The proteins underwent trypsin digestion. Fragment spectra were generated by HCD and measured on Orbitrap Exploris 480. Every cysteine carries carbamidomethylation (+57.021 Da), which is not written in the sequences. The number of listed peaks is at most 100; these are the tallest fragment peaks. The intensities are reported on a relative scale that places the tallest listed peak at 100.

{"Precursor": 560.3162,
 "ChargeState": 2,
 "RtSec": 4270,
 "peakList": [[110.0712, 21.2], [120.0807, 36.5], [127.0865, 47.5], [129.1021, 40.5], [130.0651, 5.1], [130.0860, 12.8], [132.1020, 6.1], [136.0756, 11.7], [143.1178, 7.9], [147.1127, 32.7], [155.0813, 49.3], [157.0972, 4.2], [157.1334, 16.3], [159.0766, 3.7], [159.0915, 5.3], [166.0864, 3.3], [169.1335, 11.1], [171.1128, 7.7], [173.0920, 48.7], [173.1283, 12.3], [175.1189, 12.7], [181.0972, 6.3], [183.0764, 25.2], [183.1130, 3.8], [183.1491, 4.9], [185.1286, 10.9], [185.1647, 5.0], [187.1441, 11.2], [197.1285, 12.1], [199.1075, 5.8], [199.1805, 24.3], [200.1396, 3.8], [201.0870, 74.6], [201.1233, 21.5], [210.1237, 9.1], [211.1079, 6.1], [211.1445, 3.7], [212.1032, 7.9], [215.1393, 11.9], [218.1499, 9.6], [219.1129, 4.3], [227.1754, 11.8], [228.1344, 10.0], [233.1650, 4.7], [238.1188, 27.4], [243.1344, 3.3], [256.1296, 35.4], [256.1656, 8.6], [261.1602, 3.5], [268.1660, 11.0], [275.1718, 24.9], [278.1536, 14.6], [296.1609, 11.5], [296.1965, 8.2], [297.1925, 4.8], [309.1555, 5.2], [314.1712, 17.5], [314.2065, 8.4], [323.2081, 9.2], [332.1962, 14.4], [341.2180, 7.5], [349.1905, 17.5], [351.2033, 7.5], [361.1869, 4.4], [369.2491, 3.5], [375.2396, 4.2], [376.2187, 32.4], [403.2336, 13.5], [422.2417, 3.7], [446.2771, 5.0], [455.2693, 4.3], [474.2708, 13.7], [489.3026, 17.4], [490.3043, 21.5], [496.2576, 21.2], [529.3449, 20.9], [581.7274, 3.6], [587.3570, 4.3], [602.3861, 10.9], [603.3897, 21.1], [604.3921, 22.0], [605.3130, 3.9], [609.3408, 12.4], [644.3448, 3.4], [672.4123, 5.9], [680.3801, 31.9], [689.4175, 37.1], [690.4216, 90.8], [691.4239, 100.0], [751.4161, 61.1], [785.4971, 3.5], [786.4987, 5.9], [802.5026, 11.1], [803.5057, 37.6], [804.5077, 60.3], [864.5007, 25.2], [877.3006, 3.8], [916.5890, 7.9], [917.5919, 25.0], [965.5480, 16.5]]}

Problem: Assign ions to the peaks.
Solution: 147.1127 is y1 +K, 278.1536 is y2 +M, 349.1905 is y3 +A, 496.2576 is y4 +F, 609.3408 is y5 +L, 680.3801 is y6 +A, 751.4161 is y7 +A, 864.5007 is y8 +L, 965.5480 is y9 +T, 155.0813 is b2 +GP, 256.1296 is b3 +T, 129.1021 is y1-H2O, 130.0860 is y1-NH3, 474.2708 is y9-H2O++, 238.1188 is b3-H2O, 351.2033 is b4-H2O, 422.2417 is b5-H2O, 127.0865 is a2, 228.1344 is a3, 256.1656 is internal LAA, 332.1962 is internal ALF, 369.2491 is internal LAAL, 403.2336 is internal AALF, 120.0807 is imm F

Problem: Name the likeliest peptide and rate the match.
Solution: GPTLAALFAMK [0.99]